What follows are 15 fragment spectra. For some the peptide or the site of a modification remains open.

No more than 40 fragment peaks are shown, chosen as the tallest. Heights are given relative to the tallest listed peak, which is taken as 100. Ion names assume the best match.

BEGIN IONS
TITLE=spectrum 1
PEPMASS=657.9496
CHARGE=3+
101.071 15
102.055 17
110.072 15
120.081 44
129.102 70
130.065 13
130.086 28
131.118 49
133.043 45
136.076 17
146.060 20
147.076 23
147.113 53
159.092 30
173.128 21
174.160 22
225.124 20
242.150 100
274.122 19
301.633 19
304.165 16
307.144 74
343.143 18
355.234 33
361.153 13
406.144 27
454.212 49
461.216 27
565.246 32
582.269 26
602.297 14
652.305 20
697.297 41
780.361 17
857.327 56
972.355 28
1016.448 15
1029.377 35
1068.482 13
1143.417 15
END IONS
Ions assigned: y1 (147.113), y2 (307.144), y3 (454.212), y4 (582.269), y5 (697.297), y6 (857.327), y7 (972.355), y8 (1029.377), y9 (1143.417), b2 (242.150), b3 (355.234), b5 (602.297), y1-H2O (129.102), y1-NH3 (130.086), y4-NH3 (565.246), b2-NH3 (225.124), internal LC[+57.0215] (274.122), internal LC[+57.0215]S-H2O (343.143), internal LC[+57.0215]S (361.153), imm. Q (101.071), imm. F (120.081), imm. C(cam) (133.043)
Peptide matches:
1. LQLC[+57.0215]SLNNGDC[+57.0215]DQFC[+57.0215]K | 99%
Calculated monoisotopic mass: 1970.8285 Da | Matched intensity: 69% | Bonds covered: 12 of 15 | Order not fixed by the main ion series: L1-Q2, C4-S5, L6-N7

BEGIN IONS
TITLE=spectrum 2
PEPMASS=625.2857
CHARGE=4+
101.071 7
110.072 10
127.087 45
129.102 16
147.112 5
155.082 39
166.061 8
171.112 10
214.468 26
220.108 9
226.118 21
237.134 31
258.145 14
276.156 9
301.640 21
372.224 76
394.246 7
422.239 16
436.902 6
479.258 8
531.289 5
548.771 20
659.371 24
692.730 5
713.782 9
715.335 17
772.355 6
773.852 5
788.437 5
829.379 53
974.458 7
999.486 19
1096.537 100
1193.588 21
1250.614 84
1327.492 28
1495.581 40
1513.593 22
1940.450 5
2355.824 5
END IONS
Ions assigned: y1 (147.112), y3 (372.224), y6 (659.371), b2 (237.134), b11 (1327.492), b12 2+ (713.782), b13 (1513.593), y1-H2O (129.102), y2-NH3 (258.145), b13-H2O (1495.581), imm. Q (101.071), imm. H (110.072)
Peptide matches:
1. VHC[+57.0215]NMETGHTC[+57.0215]VSPTQSSIPQK | 90%
Calculated monoisotopic mass: 2497.1148 Da | Matched intensity: 33% | Bonds covered: 7 of 21 | Order not fixed by the main ion series: V1-H2, C3-C11, P14-Q16, S17-I19, P20-Q21

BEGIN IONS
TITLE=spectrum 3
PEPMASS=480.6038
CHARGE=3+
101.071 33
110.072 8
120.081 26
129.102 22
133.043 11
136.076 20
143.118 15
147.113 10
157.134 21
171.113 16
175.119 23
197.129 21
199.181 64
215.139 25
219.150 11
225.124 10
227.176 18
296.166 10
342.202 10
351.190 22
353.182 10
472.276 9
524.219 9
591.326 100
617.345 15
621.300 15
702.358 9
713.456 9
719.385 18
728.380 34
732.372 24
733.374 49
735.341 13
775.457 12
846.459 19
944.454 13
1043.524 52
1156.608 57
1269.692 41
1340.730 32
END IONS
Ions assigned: y1 (175.119), y6 (728.380), y8 (944.454), y9 (1043.524), y10 (1156.608), y11 (1269.692), y12 (1340.730), b2 (171.113), a2 (143.118), imm. Q (101.071)
Peptide matches:
1. VAIIVTDGRPQDR | 99%
Calculated monoisotopic mass: 1438.7892 Da | Matched intensity: 34% | Bonds covered: 7 of 12 | Order not fixed by the main ion series: T6-D7, G8-D12

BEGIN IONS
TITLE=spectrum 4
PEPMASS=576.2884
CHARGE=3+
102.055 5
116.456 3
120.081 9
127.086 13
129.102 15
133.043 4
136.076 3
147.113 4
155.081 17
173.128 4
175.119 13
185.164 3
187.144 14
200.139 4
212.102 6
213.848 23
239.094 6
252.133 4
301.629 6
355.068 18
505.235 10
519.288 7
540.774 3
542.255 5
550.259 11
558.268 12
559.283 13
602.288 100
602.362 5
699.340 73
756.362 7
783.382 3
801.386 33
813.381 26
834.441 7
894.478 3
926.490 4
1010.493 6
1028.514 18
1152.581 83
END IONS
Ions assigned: y1 (175.119), y5 (505.235), y6 (602.288), y7 (699.340), y8 (756.362), y9 (813.381), y12 2+ (540.774), b2 (155.081), b3 (252.133), b7 (550.259), b10 (801.386), b13 (1028.514), b10-H2O (783.382), a2 (127.086), internal GGP (212.102), imm. E (102.055)
Peptide matches:
1. GPPGPSGPPGLGGPPGESGR | 99%
Calculated monoisotopic mass: 1725.8434 Da | Matched intensity: 57% | Bonds covered: 11 of 19 | Order not fixed by the main ion series: G1-P2, G4-G7, P9-G10, G16-G19

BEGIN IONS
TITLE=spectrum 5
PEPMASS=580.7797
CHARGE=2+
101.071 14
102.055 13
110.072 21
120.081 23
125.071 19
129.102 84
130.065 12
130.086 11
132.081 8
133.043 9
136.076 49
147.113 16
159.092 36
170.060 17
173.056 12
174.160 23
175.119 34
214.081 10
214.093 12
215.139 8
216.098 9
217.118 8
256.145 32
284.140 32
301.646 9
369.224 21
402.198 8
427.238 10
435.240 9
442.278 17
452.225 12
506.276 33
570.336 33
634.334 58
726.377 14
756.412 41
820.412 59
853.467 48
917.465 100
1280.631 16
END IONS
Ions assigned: y1 (175.119), y3 (435.240), y4 (506.276), y5 (634.334), y6 (820.412), y7 (917.465), b2 (173.056), y4-CH4SO (442.278), y5-CH4SO (570.336), y6-CH4SO (756.412), y6-NH3 2+ (402.198), y7-CH4SO (853.467), a3 (216.098), imm. Q (101.071), imm. W (159.092)
Peptide matches:
1. GDAPWQAM[+15.9949]LR | 99%
Calculated monoisotopic mass: 1159.5444 Da | Matched intensity: 51% | Bonds covered: 7 of 9 | Order not fixed by the main ion series: G1-D2, M8-L9

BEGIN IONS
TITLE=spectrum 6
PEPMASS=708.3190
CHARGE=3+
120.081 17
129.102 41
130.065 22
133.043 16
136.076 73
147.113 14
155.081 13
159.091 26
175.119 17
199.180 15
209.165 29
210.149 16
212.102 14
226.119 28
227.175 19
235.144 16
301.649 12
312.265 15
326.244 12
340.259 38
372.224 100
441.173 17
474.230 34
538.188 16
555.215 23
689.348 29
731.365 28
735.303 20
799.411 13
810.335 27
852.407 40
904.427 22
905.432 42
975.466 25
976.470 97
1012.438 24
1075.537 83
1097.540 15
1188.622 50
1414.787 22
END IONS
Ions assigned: y1 (175.119), y17 2+ (1012.438), b4 (538.188), a2 (235.144), imm. C(cam) (133.043), imm. Y (136.076), imm. W (159.091)
Peptide matches:
1. VYC[+57.0215]DMATHDGGWTVIQNR | 60%
2. anything else | 40%

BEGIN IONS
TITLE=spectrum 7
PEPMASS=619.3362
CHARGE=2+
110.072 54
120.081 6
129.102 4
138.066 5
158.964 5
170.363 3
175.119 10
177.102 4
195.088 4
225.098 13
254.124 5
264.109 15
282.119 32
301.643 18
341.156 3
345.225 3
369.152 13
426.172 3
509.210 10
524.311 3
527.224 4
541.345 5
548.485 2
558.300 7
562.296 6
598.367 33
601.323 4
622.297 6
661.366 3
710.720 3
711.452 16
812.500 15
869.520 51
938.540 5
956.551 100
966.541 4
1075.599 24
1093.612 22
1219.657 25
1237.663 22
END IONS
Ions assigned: y1 (175.119), y3 (345.225), y5 (541.345), y6 (598.367), y7 (711.452), y8 (812.500), y9 (869.520), y10 (956.551), y11 (1093.612), b3 (282.119), b4 (369.152), b5 (426.172), b6 (527.224), y10-H2O (938.540), y11-H2O (1075.599), b6-H2O (509.210), b7-H2O (622.297), a3 (254.124), a4 (341.156), precursor (1237.663), internal GH (195.088), internal HS (225.098), imm. H (110.072)
Peptide matches:
1. SGHSGTIGPVGLR | 99%
Calculated monoisotopic mass: 1236.6575 Da | Matched intensity: 79% | Bonds covered: 9 of 12 | Order not fixed by the main ion series: S1-G2, P9-V10, G11-L12

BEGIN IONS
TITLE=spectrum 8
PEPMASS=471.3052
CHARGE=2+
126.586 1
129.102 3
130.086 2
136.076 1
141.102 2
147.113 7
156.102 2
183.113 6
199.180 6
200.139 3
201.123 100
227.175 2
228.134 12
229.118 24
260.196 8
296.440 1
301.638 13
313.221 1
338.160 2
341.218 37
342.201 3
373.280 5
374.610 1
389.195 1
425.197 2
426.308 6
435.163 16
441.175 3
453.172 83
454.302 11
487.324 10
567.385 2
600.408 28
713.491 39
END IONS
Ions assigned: y1 (147.113), y2 (260.196), y3 (373.280), y4 (487.324), y5 (600.408), y6 (713.491), b2 (229.118), b3 (342.201), y1-H2O (129.102), y1-NH3 (130.086), a2 (201.123), internal LL-CO (199.180), internal LN-CO (200.139), internal LL (227.175), internal LN (228.134), internal LLN (341.218), internal LLLN (454.302)
Peptide matches:
1. DLLLNLLK | 99%
Calculated monoisotopic mass: 940.5957 Da | Matched intensity: 68% | Bonds covered: 6 of 7 | Order not fixed by the main ion series: D1-L2

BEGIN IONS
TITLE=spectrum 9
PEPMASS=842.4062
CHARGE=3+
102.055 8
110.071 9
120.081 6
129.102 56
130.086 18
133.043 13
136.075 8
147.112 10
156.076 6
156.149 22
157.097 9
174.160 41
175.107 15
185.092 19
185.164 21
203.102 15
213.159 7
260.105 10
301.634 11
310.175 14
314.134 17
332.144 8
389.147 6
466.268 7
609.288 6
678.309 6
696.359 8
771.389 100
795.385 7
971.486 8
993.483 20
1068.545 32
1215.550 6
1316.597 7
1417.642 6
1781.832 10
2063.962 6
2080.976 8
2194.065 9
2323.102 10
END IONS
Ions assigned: y1 (147.112), y2 (310.175), y4 (466.268), y6 (696.359), y8 (971.486), y10 (1215.550), y11 (1316.597), y12 (1417.642), y15 (1781.832), y18 (2080.976), y19 (2194.065), y20 (2323.102), b2 (203.102), b3 (332.144), y1-H2O (129.102), y1-NH3 (130.086), y18-NH3 (2063.962), b2-H2O (185.092), b3-H2O (314.134), a2 (175.107), imm. E (102.055), imm. H (110.071), imm. F (120.081), imm. Y (136.075)
Peptide matches:
1. TTELGEIHNLTTDEQFTEGVYK | 99%
Calculated monoisotopic mass: 2524.1969 Da | Matched intensity: 47% | Bonds covered: 12 of 21 | Order not fixed by the main ion series: G5-I7, H8-L10, D13-E14, Q15-F16, T17-E18, G19-V20

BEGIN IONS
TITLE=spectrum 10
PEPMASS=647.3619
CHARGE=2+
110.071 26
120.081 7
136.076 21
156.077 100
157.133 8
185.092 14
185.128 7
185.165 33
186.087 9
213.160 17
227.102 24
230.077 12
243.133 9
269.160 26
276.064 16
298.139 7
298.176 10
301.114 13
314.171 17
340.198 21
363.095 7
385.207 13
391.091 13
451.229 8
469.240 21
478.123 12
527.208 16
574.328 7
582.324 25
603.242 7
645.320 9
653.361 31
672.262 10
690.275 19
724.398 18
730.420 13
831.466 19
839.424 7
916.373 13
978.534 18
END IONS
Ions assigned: y5 (574.328), y7 (730.420), y8 (831.466), y9 (978.534), b2-H2O (185.092), b3-H2O (298.176), imm. F (120.081)
Peptide matches:
1. TTLFTGVITQGR | 90%
Calculated monoisotopic mass: 1292.7089 Da | Matched intensity: 13% | Bonds covered: 4 of 11 | Order not fixed by the main ion series: T1-L3, G6-V7, I8-R12

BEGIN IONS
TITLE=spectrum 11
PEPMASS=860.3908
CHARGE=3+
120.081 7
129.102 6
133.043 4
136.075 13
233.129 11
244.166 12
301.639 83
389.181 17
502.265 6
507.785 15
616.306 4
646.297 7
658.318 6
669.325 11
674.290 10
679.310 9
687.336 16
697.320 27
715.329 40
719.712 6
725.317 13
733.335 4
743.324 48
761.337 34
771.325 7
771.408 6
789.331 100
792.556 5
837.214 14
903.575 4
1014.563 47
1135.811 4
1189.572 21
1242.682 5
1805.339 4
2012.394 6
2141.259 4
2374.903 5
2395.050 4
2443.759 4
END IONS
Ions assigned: y2 (244.166), y9 (1014.563), y9 2+ (507.785), b7 (837.214), y1-H2O (129.102), a1 (133.043), imm. Y (136.075)
Peptide matches:
1. C[+57.0215]DDDGNC[+57.0215]PYQINLPSMTIQLPK | 60%
2. anything else | 40%

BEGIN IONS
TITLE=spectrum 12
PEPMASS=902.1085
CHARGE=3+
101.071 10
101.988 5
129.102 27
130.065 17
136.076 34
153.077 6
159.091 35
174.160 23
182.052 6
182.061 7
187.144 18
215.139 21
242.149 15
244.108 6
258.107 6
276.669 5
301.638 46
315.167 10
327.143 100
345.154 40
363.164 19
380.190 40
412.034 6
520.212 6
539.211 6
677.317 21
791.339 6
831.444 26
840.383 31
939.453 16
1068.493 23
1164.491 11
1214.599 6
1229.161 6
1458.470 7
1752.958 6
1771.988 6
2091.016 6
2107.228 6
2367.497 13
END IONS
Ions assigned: y6 (677.317), y7 (840.383), y8 (939.453), y9 (1068.493), b2 (215.139), y1-H2O (129.102), b10-H2O (1214.599), a2 (187.144), imm. Q (101.071), imm. Y (136.076)
Peptide matches:
1. TIIQYEENIQYLQEVYSSNQNK | 60%
2. anything else | 40%

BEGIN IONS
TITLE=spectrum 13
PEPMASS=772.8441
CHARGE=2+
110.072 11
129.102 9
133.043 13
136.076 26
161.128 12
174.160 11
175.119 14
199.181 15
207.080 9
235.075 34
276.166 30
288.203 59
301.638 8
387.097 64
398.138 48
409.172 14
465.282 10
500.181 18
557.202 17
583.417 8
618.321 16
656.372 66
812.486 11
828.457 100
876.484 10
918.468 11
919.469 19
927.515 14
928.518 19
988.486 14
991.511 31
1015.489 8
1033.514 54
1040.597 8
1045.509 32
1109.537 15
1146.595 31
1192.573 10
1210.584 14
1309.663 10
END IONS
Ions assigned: y1 (175.119), y2 (276.166), y5 (618.321), y7 (828.457), y8 (988.486), y9 (1045.509), b3 (387.097), b4 (500.181), b5 (557.202), imm. C(cam) (133.043)
Peptide matches:
1. [-17.0265]-QDC[+57.0215]LGC[+57.0215]PINLDTR | 99%
Calculated monoisotopic mass: 1543.6759 Da | Matched intensity: 34% | Bonds covered: 7 of 12 | Order not fixed by the main ion series: Q1-C3, P7-I8, N9-D11

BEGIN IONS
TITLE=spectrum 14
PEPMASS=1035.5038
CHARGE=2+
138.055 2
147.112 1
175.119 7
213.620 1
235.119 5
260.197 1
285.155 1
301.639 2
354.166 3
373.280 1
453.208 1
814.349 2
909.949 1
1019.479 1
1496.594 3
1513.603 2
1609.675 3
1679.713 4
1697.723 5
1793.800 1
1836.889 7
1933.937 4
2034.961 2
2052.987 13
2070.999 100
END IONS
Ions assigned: y1 (147.112), y2 (260.197), y3 (373.280), b2 (235.119), b14 (1513.603), b16 (1697.723), b3-H2O (354.166), b16-H2O (1679.713)
Peptide matches:
1. HPHTGHSEETGDNNLALLK | 90%
Calculated monoisotopic mass: 2068.9926 Da | Matched intensity: 13% | Bonds covered: 5 of 18 | Order not fixed by the main ion series: H1-P2, H3-N14, L15-A16

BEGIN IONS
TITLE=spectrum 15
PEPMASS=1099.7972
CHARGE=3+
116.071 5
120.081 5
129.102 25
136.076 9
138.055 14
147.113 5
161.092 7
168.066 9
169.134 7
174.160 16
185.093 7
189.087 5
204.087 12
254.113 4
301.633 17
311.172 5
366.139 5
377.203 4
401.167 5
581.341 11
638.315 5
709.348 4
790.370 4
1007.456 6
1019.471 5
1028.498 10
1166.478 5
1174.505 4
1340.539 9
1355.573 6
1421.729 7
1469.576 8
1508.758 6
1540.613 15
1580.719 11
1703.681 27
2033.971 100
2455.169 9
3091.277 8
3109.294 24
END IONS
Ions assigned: y1 (147.113), y3 (377.203), y5 (638.315), y6 (709.348), y9 (1166.478), y11 (1340.539), y12 (1469.576), y13 (1540.613), y14 (1703.681), y26 (3109.294), b2 (189.087), y1-H2O (129.102), y26-H2O (3091.277), a2 (161.092), internal PSSE (401.167), imm. F (120.081), imm. Y (136.076)
Peptide matches:
1. STPSSETNFQEC[+57.0215]LLYAESSC[+57.0215]C[+57.0215]HANFTEK | 90%
Calculated monoisotopic mass: 3296.3696 Da | Matched intensity: 38% | Bonds covered: 10 of 27 | Order not fixed by the main ion series: S1-T2, P3-L14, C20-H22, N24-F25, T26-E27

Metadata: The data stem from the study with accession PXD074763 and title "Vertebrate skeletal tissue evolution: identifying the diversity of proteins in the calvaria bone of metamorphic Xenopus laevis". The sample is from Xenopus laevis. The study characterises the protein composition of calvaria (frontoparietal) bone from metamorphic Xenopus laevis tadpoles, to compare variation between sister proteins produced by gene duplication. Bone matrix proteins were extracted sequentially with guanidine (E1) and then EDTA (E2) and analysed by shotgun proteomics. Protease used: trypsin. The data come from Q Exactive HF-X. The peak lists were processed by MaxQuant, which moves fragments of known charge to their 1+ m/z.